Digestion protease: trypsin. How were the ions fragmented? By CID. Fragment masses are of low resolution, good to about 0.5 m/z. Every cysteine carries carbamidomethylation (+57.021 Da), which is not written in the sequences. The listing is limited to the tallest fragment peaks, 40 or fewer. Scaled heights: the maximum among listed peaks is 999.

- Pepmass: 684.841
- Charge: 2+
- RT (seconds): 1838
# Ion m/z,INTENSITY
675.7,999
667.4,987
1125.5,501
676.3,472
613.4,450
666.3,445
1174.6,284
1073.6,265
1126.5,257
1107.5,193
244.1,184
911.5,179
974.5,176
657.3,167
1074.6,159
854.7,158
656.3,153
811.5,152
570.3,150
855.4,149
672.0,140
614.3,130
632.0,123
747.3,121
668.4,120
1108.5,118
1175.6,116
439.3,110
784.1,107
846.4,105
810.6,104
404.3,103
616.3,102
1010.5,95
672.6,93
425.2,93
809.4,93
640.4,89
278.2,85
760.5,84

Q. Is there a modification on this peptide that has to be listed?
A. No, there is none to report.

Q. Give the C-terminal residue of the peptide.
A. K, that is, lysine.

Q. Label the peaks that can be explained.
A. 244.1 = y2+ +PK; 616.3 = y5+ +WAD; 747.3 = y6+ +M; 846.4 = y7+ +V; 974.5 = y8+ +Q; 1073.6 = y9+ +V; 1174.6 = y10+ +T; 656.3 = y11++ +H; 1010.5 = b9+; 1125.5 = b10+ +D; 278.2 = b3-H2O+; 1107.5 = b10-H2O+; 911.5 = a8+; 675.7 = prec-H2O++; 1074.6 = y9+ M+1; 1126.5 = b10+ M+1; 1175.6 = y10+ M+1

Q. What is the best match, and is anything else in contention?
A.
#1 GHTVQVMWADPK [0.99]